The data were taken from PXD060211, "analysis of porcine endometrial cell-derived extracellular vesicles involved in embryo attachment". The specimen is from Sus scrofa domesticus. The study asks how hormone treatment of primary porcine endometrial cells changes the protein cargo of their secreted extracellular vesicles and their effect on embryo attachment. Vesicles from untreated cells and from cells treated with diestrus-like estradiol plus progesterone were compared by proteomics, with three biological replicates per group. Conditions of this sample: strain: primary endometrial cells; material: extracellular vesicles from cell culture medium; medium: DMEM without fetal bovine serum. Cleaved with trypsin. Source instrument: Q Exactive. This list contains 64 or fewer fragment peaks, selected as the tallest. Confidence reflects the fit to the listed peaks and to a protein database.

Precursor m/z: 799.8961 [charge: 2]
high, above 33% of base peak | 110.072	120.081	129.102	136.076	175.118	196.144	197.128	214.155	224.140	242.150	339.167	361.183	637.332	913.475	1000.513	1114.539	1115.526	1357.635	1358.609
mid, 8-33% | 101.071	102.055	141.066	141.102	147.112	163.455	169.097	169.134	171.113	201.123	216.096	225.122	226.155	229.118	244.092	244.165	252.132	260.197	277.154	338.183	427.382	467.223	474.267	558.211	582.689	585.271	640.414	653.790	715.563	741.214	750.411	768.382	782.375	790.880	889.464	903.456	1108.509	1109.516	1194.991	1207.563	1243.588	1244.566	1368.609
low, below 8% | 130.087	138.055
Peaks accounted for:
ion	m/z
y1	175.118
y3	361.183
y4	474.267
y5	637.332
y6	750.411
y7	913.475
y8	1000.513
y9	1114.539
y10	1243.588
y11	1357.635
b2	242.150
b2-H2O	224.140
b2-NH3	225.122
b3-H2O	338.183
b3-NH3	339.167
b4-H2O	467.223
b9-NH3	1108.509
a1	101.071
a2	214.155
p-H2O++	790.880
int LG	171.113
int NE-CO	216.096
int NE	244.092
int YL	277.154
E immonium	102.055
Y immonium	136.076
b9-NH3 M+1	1109.516
Candidate: QLNENSYLYLGER (99%)
Formula: C70H107N19O24
Theoretical neutral mass: 1597.7736 Da
Intensity explained: 55%
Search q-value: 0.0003
Observed mass: 1597.778 Da
Residues the ladder does not order: Q1-L2, G11-E12